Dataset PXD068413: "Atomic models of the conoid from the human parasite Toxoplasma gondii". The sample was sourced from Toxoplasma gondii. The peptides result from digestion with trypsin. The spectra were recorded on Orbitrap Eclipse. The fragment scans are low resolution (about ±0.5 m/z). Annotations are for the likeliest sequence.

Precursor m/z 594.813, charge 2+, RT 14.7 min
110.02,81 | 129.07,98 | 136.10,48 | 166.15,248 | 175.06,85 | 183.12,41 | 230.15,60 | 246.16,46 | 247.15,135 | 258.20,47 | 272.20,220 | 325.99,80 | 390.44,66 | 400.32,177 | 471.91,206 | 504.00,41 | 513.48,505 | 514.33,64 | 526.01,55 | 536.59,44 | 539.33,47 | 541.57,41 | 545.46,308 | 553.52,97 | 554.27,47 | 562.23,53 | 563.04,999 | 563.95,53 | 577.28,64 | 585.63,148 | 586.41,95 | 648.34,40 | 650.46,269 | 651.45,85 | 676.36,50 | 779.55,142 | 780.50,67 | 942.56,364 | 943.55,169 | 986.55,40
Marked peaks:
* 175.06 = y1
* 272.20 = y2
* 400.32 = y3
* 513.48 = y4
* 650.46 = y5
* 325.99 = y5^2+
* 779.55 = y6
* 390.44 = y6^2+
* 942.56 = y7
* 471.91 = y7^2+
* 545.46 = y8^2+
* 247.15 = b2
* 539.33 = b4
* 676.36 = b5
* 230.15 = b2-NH3
* 648.34 = a5
* 986.55 = a8
* 585.63 = prec-H2O^2+
* 110.02 = immonium H
* 136.10 = immonium Y
* 514.33 = y4 iso1
* 651.45 = y5 iso1
* 780.50 = y6 iso1
* 943.55 = y7 iso1
Candidate peptides:
1) VM[Oxidation]YEHLKPR | firm
Monoisotopic mass: 1187.6121 Da
Backbone bonds with an ion: 8 of 8
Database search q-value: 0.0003